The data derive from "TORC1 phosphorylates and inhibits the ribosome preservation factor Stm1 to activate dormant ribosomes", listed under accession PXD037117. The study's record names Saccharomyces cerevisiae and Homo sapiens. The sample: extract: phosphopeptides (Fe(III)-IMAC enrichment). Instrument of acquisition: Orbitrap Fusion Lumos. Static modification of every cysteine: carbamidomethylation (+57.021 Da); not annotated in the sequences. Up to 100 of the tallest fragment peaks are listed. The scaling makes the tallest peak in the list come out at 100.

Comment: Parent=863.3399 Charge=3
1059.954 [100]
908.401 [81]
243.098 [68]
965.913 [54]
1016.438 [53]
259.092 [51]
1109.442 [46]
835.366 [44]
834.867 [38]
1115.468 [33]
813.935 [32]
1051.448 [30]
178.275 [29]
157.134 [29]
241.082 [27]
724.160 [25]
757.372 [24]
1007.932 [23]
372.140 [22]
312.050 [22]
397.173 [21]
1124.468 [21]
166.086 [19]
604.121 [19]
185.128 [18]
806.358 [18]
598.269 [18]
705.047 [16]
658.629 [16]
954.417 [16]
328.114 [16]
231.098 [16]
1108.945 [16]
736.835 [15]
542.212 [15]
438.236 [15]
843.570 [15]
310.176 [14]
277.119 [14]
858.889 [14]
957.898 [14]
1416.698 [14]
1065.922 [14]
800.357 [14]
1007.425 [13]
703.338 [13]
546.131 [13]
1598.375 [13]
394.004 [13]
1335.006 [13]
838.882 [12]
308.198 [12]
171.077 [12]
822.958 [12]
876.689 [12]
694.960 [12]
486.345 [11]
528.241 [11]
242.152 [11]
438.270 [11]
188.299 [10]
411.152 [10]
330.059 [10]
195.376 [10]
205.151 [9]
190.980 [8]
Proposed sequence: (+42.01)-AEESTDFS(+79.97)QFEEERNNDQYK
Match confidence: very high, 99%
Alternatives: none close
Calculated monoisotopic mass: 2587.0024 Da
Precursor mass error: -1.7 ppm
Explained intensity: 39%
Bond coverage: 6 of 19
Measured neutral mass: 2586.998 Da
Stretches of unproven order: A1-E2, S4-S8, Q9-E11, E12-D17, Y19-K20
Ion assignments: 243.098: b2, 310.176: y2, 372.140: b3, 438.236: y3, 542.212: b5-H2O, 598.269: y9^2+, 800.357: y12^2+, 834.867: y13-H3PO4^2+, 835.366: y13-H3PO4^2+ iso1, 908.401: y14-H3PO4^2+, 965.913: y15-H3PO4^2+, 1016.438: y16-H3PO4^2+, 1059.954: y17-H3PO4^2+, 1108.945: y17^2+, 1124.468: y18-H3PO4^2+